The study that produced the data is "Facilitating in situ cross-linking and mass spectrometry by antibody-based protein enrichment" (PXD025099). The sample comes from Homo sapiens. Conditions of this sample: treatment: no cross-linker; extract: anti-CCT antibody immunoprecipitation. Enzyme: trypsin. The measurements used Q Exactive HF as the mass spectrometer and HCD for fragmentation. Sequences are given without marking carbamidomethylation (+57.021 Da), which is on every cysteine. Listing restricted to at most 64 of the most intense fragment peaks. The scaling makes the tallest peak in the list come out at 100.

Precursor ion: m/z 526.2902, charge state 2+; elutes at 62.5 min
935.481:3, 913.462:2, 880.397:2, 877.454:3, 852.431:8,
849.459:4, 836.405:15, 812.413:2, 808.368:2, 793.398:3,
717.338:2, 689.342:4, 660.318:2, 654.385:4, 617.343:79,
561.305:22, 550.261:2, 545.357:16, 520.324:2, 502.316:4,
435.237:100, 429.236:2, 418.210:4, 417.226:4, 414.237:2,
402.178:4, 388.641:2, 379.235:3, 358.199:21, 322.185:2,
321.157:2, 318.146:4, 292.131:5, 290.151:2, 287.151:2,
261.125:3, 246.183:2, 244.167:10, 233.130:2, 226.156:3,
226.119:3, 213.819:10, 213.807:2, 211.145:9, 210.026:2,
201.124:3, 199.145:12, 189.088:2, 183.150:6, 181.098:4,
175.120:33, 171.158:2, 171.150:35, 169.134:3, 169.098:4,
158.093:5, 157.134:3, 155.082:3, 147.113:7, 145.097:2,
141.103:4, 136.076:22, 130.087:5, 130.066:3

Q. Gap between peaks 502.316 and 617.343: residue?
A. Spacing 115.027 -> aspartate (D), residue mass 115.027.

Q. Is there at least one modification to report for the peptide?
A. No, there is none to report.

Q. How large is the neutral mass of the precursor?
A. 1050.566 Da, from (m/z − 1.00728) × 2.

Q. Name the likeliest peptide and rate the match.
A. VVFRDPYR
Est. probability: 95%
Runners-up: -

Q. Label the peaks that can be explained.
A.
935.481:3 [y7-NH3+], 913.462:2 [?], 880.397:2 [?], 877.454:3 [b7+], 852.431:8 [?],
849.459:4 [a7+], 836.405:15 [y6-NH3+], 812.413:2 [?], 808.368:2 [?], 793.398:3 [?],
717.338:2 [?], 689.342:4 [y5-NH3+], 660.318:2 [?], 654.385:4 [?], 617.343:79 [b5+],
561.305:22 [?], 550.261:2 [y4+], 545.357:16 [?], 520.324:2 [?], 502.316:4 [b4+],
435.237:100 [y3+], 429.236:2 [?], 418.210:4 [y3-NH3+], 417.226:4 [y3-H2O+], 414.237:2 [?],
402.178:4 [?], 388.641:2 [?], 379.235:3 [?], 358.199:21 [?], 322.185:2 [?],
321.157:2 [y2-NH3+], 318.146:4 [?], 292.131:5 [?], 290.151:2 [?], 287.151:2 [?],
261.125:3 [internal-PY], 246.183:2 [?], 244.167:10 [?], 233.130:2 [internal-PY-CO], 226.156:3 [?],
226.119:3 [?], 213.819:10 [?], 213.807:2 [?], 211.145:9 [?], 210.026:2 [?],
201.124:3 [?], 199.145:12 [b2+], 189.088:2 [?], 183.150:6 [?], 181.098:4 [?],
175.120:33 [y1+], 171.158:2 [?], 171.150:35 [a2+], 169.134:3 [?], 169.098:4 [?],
158.093:5 [y1-NH3+], 157.134:3 [?], 155.082:3 [?], 147.113:7 [?], 145.097:2 [?],
141.103:4 [?], 136.076:22 [Y immonium], 130.087:5 [?], 130.066:3 [?]

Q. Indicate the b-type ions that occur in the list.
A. b2, b4, b5 and b7.

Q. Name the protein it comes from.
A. Large ribosomal subunit protein uL2 (RPL8, P62917), residues 61 to 68.

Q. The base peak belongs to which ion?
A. The ion at m/z 435.237 is y3+, corresponding to the last 3 residues (PYR), charge 1+.